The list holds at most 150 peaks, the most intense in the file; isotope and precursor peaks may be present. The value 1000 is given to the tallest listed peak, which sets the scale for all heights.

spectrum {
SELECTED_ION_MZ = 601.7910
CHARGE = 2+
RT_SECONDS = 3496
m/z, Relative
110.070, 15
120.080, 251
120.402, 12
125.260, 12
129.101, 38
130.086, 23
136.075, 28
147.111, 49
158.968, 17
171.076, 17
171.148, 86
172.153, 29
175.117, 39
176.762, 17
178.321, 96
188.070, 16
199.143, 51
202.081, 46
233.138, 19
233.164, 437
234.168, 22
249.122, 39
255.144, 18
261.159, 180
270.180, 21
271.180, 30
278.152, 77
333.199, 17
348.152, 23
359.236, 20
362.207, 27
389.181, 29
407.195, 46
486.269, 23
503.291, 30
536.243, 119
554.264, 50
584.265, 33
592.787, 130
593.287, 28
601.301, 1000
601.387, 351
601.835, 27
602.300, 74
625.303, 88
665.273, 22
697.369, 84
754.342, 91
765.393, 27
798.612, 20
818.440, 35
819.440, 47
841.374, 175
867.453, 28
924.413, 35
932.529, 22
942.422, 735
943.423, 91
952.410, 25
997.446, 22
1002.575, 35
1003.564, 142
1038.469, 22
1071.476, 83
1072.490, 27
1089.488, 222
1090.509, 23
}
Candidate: IFTSEAFEMK
Certainty: 99%
Other candidates: -
Elemental formula: C55H83N11O17S; Mass error: -1.2 ppm; Precursor neutral mass: 1201.567 Da; Stretches of unproven order: none
Fragment assignments: F immonium (120.080), y1-H2O (129.101), y1-NH3 (130.086), y1 (147.111), a2 (233.164), a2 13C (234.168), internal FT (249.122), b2 (261.159), y2 (278.152), internal EAF (348.152), b3 (362.207), y3-H2O (389.181), y3 (407.195), y4 (554.264), precursor-H2O^2 (592.787), precursor-H2O^2 13C (593.287), y5 (625.303), y6 (754.342), y7 (841.374), y8-H2O (924.413), y8 (942.422), y8 13C (943.423), b9-H2O (1038.469), y9-H2O (1071.476), y9 (1089.488)

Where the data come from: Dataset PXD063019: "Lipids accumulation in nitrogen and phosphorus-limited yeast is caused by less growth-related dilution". The study's record names Yarrowia lipolytica and Rhodotorula toruloides. Sample details: strain: IFO0880; material: cells; method: label-free data-dependent acquisition, Orbitrap Fusion Lumos. The protease here was trypsin. Fragmentation | HCD.